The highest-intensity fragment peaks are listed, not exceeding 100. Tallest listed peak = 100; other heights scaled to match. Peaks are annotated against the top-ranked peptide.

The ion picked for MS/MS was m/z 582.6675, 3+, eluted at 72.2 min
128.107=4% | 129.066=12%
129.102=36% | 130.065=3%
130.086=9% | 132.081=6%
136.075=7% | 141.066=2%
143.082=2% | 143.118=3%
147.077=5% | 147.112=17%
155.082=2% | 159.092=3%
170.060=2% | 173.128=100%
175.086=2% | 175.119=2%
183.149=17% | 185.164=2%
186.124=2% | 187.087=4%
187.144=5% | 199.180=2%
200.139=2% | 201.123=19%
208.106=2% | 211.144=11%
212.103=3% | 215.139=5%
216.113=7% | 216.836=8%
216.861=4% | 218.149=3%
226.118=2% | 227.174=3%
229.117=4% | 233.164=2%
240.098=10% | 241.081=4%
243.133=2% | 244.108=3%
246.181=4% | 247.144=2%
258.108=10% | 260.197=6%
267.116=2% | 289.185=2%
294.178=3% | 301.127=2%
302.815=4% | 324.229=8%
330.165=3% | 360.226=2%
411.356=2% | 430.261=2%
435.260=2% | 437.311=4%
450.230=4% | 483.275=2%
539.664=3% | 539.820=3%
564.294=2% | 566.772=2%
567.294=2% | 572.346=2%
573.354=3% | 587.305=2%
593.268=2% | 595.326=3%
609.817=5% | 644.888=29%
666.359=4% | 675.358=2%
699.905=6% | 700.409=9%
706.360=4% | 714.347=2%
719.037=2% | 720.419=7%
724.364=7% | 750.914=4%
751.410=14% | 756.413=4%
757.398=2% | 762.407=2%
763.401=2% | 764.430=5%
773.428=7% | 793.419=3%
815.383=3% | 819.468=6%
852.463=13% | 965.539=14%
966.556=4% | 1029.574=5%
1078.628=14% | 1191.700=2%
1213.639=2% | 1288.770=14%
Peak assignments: y1 = 147.112; y2 = 260.197; y5 = 595.326; y6 = 724.364; y7 = 852.463; y8 = 965.539; y8++ = 483.275; y9 = 1078.628; y9++ = 539.820; y10 = 1191.700; y11 = 1288.770; y11++ = 644.888; y13++ = 773.428; b2 = 201.123; b3 = 330.165; y1-H2O = 129.102; y1-NH3 = 130.086; y6-H2O = 706.360; y12-H2O++ = 699.905; y12-NH3++ = 700.409; a2 = 173.128; PI-CO internal = 183.149; IL-CO internal = 199.180; PI internal = 211.144; IE-CO internal = 215.139; QP internal = 226.118; IL internal = 227.174; EQ-H2O internal = 240.098; IE internal = 243.133; EQ internal = 258.108; PIL internal = 324.229; PILL internal = 437.311
Proposed sequence: SIEQPILLKEGFMIK, secure
Calculated monoisotopic mass: 1744.9797 Da | Intensity explained: 62% | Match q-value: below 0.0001 | Taxon: Mus musculus | Neutral mass: 1744.981 Da | Order not fixed by the main ion series: S1-I2, G11-M13

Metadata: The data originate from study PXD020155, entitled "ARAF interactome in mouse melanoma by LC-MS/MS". The sample is from Mus musculus. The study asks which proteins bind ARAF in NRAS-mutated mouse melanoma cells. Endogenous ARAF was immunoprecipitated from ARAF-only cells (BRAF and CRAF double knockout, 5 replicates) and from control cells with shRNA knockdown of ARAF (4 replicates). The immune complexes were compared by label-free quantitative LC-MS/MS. Sample conditions: strain: NRAS-mutated mouse melanoma cells; material: cultured melanoma cells; medium: HAM F-12 with 10% fetal bovine serum; extract: anti-ARAF immunoprecipitation, on-bead tryptic digest. Proteolysis was carried out with trypsin. Fragmentation by HCD; spectra measured on Q Exactive HF-X.